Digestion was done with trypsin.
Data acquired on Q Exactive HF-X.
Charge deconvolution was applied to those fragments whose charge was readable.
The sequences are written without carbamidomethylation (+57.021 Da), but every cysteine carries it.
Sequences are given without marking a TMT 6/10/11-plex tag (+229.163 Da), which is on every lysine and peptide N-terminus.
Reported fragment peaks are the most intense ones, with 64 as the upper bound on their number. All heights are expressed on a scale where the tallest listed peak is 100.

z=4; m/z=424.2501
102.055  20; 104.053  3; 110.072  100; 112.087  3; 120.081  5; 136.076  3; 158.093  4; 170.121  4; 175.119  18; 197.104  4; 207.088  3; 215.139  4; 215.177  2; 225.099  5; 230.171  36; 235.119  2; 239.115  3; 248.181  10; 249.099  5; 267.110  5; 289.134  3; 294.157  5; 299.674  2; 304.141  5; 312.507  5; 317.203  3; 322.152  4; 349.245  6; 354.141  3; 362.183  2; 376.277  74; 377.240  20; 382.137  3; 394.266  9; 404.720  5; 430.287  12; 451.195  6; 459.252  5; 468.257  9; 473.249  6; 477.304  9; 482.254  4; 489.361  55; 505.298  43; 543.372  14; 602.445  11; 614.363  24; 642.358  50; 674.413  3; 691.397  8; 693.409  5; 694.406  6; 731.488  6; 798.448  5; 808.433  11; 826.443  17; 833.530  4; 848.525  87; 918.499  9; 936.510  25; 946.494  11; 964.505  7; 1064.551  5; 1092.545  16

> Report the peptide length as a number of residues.
It has 10 residues.

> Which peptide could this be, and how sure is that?
FQHPSHELLK, 0.99

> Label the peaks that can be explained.
immonium H at 110.072, y1 at 376.277, y2 at 489.361, b3 at 642.358, b2 at 505.298, tag ion at 230.171, a3 at 614.363, b1 at 377.240, immonium E at 102.055, b5 at 826.443, b7 at 1092.545, y3 at 602.445, b5-H2O at 808.433, a2 at 477.304, int(PSHE) at 451.195, b6-H2O^2 at 473.249, y4 at 731.488, a1 at 349.245, b5-H2O^2 at 404.720, a5 at 798.448, a7 at 1064.551, int(HPS-H2O) at 304.141, int(HE) at 267.110, int(HE-H2O) at 249.099, int(SH) at 225.099, immonium F at 120.081, b6^2 at 482.254, int(SH-CO) at 197.104, int(HPS) at 322.152, int(HE-CO) at 239.115, int(SHE) at 354.141, int(SH-H2O) at 207.088, int(HP) at 235.119

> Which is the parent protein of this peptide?
La-related protein 1B (LARP1B, Q659C4), residues 694 to 703; it is shared, with other genes numbering 1.